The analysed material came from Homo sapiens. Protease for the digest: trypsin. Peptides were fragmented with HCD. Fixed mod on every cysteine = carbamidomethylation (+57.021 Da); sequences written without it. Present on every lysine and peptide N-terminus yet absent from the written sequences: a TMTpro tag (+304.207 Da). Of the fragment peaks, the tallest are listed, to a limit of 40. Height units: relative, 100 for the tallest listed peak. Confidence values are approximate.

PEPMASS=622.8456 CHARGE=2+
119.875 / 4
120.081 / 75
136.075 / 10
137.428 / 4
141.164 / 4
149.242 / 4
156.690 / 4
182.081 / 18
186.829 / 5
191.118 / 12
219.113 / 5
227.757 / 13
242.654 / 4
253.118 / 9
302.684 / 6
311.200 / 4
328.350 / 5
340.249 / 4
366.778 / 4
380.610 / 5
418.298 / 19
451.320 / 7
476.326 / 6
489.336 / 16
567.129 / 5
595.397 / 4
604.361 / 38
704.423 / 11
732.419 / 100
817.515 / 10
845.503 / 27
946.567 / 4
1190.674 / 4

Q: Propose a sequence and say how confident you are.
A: LADQIFAY, 0.99

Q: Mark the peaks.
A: immonium F 120.081, immonium Y 136.075, y1 182.081, int(FA-28) 191.118, int(FA) 219.113, y2 253.118, b1 418.298, b2 489.336, b3 604.361, a4 704.423, b4 732.419, b5 845.503